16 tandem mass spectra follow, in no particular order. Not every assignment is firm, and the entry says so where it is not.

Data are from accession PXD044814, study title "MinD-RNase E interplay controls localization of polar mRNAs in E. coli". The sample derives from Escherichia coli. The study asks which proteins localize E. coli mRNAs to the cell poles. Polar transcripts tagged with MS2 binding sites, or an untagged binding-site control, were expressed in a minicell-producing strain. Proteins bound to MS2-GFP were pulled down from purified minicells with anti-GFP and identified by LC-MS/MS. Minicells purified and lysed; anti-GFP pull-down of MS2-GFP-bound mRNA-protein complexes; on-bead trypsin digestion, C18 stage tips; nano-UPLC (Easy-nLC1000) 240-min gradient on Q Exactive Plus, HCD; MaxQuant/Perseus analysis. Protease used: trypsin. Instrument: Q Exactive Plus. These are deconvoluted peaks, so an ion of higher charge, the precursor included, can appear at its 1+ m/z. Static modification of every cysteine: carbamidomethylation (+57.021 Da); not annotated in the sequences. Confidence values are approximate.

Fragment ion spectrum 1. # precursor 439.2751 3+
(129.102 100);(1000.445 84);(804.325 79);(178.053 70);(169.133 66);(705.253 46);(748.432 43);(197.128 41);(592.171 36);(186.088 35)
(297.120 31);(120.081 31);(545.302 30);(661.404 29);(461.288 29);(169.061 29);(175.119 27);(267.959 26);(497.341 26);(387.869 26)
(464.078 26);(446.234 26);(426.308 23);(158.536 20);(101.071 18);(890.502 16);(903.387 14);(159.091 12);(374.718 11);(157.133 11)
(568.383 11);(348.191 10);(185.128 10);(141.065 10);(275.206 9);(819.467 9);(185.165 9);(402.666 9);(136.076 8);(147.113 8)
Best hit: KLAIAASSLWKK 99%
Modifications: none | Elemental formula: C62H106N16O15 | Matched intensity: 28% | Species: Escherichia coli | Precursor neutral mass: 1314.803 Da
Identified fragments: {"129.10": "y1-H2O", "748.43": "y6", "661.40": "y5", "461.29": "y3", "497.34": "b5", "426.31": "b4", "890.50": "y8", "159.09": "Imm-W", "374.72": "y6 2+", "568.38": "b6", "275.21": "y2", "819.47": "y7", "147.11": "y1"}

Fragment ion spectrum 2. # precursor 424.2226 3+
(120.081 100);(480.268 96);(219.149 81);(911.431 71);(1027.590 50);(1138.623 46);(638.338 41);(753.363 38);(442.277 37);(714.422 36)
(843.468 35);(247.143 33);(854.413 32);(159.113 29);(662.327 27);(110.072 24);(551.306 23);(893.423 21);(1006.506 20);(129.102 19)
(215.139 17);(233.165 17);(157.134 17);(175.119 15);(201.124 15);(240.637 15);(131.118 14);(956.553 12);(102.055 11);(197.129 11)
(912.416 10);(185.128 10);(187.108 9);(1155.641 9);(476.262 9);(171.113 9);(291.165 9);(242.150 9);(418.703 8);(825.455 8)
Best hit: VFLGTDSAPHAR 99%
Modifications: none | Elemental formula: C56H87N17O17 | Matched intensity: 57% | Species: Escherichia coli | Precursor neutral mass: 1269.646 Da
Identified fragments: {"120.08": "Imm-F", "480.27": "y4", "219.15": "a2", "911.43": "y9", "638.34": "y6", "753.36": "y7", "247.14": "b2", "854.41": "y8", "110.07": "Imm-H", "551.31": "y5", "893.42": "y9-H2O", "1006.51": "y10-H2O", "175.12": "y1", "240.64": "y4 2+", "171.11": "int(LG)", "418.70": "y8-H2O 2+"}

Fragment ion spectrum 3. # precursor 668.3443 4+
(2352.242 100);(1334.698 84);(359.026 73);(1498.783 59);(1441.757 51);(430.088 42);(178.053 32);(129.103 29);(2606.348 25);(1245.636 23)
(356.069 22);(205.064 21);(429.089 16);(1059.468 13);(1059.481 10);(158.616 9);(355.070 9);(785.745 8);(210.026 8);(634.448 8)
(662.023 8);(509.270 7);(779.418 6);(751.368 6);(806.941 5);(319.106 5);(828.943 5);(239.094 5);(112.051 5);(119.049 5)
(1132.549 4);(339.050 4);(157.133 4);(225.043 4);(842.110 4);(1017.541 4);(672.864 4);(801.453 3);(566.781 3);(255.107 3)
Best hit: M[+15.9949]GNPGRLTTDIGPVIDSEAKANIER 90%
Modifications: oxidation on M1 | Elemental formula: C111H188N34O40S | Matched intensity: 41% | Species: Escherichia coli | Precursor neutral mass: 2669.348 Da
Identified fragments: {"2352.24": "y22", "1498.78": "y14", "1441.76": "y13", "1245.64": "y11", "205.06": "b2", "1059.48": "b10", "509.27": "y9 2+", "779.42": "b8-CH4SO", "319.11": "b3", "1132.55": "y10", "1017.54": "y9", "672.86": "y12 2+", "801.45": "y7", "566.78": "y10 2+", "255.11": "b3-CH4SO"}

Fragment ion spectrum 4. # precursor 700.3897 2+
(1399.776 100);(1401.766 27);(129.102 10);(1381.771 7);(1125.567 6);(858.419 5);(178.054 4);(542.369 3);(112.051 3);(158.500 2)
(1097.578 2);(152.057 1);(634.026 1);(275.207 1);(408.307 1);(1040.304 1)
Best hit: EAAMRGEIPGLKK 60%
Precursor neutral mass: 1398.765 Da
Identified fragments: {"1399.78": "precursor", "129.10": "y1-H2O", "1125.57": "b11", "858.42": "b8", "542.37": "y5", "1097.58": "a11", "275.21": "y2"}

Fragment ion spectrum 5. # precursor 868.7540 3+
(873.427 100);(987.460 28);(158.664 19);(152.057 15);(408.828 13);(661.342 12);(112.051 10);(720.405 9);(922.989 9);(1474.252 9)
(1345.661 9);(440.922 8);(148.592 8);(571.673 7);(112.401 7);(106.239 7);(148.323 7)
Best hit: QVQGFEINGNTGSLTANPDCVINR 60%
Precursor neutral mass: 2603.240 Da
Identified fragments: {"873.43": "y7", "987.46": "y8", "661.34": "y5"}

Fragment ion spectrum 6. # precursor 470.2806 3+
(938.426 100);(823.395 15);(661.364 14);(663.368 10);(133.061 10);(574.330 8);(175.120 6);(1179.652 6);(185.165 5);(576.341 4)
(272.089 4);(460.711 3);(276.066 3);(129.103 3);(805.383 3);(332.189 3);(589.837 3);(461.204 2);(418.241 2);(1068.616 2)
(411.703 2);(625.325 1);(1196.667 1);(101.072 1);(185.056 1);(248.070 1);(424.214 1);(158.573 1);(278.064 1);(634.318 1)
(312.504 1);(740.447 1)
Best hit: IVQATGVGLHTGKK 60%
Precursor neutral mass: 1407.820 Da
Identified fragments: {"1179.65": "y12-NH3", "185.17": "a2", "129.10": "y1-H2O", "589.84": "y12-H2O 2+", "1068.62": "y11", "1196.67": "y12", "101.07": "Imm-Q", "740.45": "y7"}

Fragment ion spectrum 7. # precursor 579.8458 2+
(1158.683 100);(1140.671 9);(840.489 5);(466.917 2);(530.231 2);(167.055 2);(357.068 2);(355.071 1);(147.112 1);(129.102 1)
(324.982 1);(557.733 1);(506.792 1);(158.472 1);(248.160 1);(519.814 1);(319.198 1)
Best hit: VIREKVDATK 90%
Modifications: none | Elemental formula: C50H91N15O16 | Matched intensity: 83% | Species: Escherichia coli | Precursor neutral mass: 1157.677 Da
Identified fragments: {"1158.68": "precursor", "840.49": "b7", "147.11": "y1", "129.10": "y1-H2O", "506.79": "b9 2+", "248.16": "y2", "319.20": "y3"}

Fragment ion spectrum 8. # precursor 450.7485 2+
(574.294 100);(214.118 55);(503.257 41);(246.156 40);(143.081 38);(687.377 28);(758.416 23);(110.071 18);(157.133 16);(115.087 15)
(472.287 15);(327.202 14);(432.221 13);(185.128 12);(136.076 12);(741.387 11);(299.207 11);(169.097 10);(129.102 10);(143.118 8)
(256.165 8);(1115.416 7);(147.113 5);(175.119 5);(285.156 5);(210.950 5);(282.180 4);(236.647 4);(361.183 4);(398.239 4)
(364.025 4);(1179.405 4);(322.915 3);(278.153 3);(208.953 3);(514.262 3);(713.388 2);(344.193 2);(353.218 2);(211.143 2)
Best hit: AAALAAADAR 99%
Modifications: none | Elemental formula: C37H65N13O13 | Matched intensity: 77% | Species: Escherichia coli | Precursor neutral mass: 899.482 Da
Identified fragments: {"574.29": "y6", "214.12": "b3", "503.26": "y5", "246.16": "y2", "143.08": "b2", "687.38": "y7", "758.42": "y8", "157.13": "int(AL-CO)", "115.09": "a2", "327.20": "b4", "432.22": "y4", "185.13": "int(AL)", "741.39": "y8-NH3", "299.21": "a4", "256.17": "int(AAL)", "175.12": "y1", "361.18": "y3", "398.24": "b5", "344.19": "y7 2+"}

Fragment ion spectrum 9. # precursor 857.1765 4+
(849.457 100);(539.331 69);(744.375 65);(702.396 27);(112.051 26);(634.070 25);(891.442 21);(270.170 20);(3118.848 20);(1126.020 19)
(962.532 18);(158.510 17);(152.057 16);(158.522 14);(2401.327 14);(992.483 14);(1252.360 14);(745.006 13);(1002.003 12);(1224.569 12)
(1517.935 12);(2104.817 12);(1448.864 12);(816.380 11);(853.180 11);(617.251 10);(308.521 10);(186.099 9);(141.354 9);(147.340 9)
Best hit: LSDKSQLTDDDSQFKNNPSELTIFYPAVPR 60%
Precursor neutral mass: 3424.677 Da
Identified fragments: {"849.46": "y7", "539.33": "y5", "702.40": "y6", "270.17": "y5 2+", "962.53": "y8"}

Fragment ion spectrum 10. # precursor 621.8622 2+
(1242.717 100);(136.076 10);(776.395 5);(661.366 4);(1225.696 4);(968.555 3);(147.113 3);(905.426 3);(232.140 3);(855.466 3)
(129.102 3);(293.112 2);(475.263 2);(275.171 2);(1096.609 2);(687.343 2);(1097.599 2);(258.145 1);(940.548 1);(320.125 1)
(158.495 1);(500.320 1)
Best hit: AGDRVVISGLQK 90%
Modifications: none | Elemental formula: C53H95N17O17 | Matched intensity: 75% | Species: Escherichia coli | Precursor neutral mass: 1241.710 Da
Identified fragments: {"1242.72": "precursor", "968.56": "b10", "147.11": "y1", "855.47": "b9", "129.10": "y1-H2O", "275.17": "y2", "1096.61": "b11", "258.15": "y2-NH3", "500.32": "y9 2+"}

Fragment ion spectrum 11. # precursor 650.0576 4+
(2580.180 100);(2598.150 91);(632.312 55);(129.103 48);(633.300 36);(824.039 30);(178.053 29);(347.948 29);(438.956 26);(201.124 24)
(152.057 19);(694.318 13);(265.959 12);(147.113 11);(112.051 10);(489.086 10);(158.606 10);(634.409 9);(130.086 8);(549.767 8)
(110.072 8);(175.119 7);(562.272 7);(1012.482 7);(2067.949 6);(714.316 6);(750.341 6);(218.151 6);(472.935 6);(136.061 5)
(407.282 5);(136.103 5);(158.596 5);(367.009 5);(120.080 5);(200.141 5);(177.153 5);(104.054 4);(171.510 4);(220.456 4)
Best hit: KALQECMQHNFSVFREGDAMAK 90%
Modifications: only the fixed ones | Elemental formula: C110H173N33O34S3 | Matched intensity: 21% | Species: Escherichia coli | Precursor neutral mass: 2596.201 Da
Identified fragments: {"129.10": "y1-H2O", "201.12": "y2-NH3", "694.32": "b11 2+", "147.11": "y1", "130.09": "y1-NH3", "110.07": "Imm-H", "562.27": "y10 2+", "750.34": "b19 3+", "218.15": "y2", "120.08": "Imm-F", "200.14": "b2", "104.05": "Imm-M"}

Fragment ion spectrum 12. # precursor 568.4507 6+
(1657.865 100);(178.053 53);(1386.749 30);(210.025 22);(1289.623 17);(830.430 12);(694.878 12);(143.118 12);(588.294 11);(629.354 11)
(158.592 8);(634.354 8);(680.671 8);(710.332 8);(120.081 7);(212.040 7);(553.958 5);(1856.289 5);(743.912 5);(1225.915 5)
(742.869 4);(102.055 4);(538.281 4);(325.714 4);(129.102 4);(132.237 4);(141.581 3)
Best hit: TTKLHVHDENNECGIGDVVEIRECRPLSK 60%
Precursor neutral mass: 3404.661 Da
Identified fragments: {"1657.87": "y14", "1386.75": "y11", "1289.62": "b11", "588.29": "b10 2+", "102.06": "Imm-E", "129.10": "y1-H2O"}

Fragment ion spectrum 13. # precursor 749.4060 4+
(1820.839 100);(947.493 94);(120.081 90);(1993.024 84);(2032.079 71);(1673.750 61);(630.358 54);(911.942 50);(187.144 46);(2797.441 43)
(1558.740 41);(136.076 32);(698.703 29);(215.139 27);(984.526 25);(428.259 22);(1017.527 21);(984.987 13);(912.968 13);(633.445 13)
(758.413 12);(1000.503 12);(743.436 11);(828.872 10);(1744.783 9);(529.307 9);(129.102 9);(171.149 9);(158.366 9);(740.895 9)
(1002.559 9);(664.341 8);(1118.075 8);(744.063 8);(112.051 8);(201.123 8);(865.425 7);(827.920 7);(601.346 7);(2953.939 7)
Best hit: VVPNDREITMRELTPAAVTGTLTTPVGR 90%
Modifications: none | Elemental formula: C128H220N38O42S | Matched intensity: 31% | Species: Escherichia coli | Precursor neutral mass: 2993.595 Da
Identified fragments: {"947.49": "b17 2+", "1993.02": "b18", "630.36": "y6", "698.70": "b19 3+", "428.26": "y4", "743.44": "y7", "529.31": "y5", "171.15": "a2", "1002.56": "y10", "664.34": "b6-NH3", "1118.08": "b21-NH3 2+", "827.92": "b14 2+"}

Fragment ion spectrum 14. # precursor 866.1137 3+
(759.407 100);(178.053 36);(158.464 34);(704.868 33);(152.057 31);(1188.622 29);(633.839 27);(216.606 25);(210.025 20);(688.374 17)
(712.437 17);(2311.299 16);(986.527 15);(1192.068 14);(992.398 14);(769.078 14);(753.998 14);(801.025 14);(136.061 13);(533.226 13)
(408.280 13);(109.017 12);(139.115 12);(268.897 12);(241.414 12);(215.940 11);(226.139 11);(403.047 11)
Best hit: VNTIEERPGGAANVAMNIASLGANAR 60%
Precursor neutral mass: 2595.319 Da
Identified fragments: {"759.41": "y8", "704.87": "b14 2+", "1188.62": "y12", "688.37": "y7", "986.53": "y10"}

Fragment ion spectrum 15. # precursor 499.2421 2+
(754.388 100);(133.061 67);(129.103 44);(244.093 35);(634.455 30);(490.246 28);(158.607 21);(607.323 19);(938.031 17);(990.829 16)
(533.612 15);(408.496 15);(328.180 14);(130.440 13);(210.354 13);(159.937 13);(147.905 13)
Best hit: DQFNSMKK 90%
Modifications: none | Elemental formula: C42H68N12O14S | Matched intensity: 48% | Species: Escherichia coli | Precursor neutral mass: 996.470 Da
Identified fragments: {"754.39": "y6", "129.10": "y1-H2O", "244.09": "b2", "490.25": "precursor-H2O 2+", "607.32": "y5"}

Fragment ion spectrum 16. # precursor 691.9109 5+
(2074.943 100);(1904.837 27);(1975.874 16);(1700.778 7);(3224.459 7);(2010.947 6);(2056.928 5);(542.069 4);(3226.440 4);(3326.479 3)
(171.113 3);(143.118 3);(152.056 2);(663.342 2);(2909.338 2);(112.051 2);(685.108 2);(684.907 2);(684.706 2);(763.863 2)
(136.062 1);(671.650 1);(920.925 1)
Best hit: [+42.0106]-STSDDIHNTTATGKCPFHQGGHDQSAGAGTTTR 60%
Precursor neutral mass: 3454.518 Da
Identified fragments: {"3326.48": "y32", "663.34": "y7"}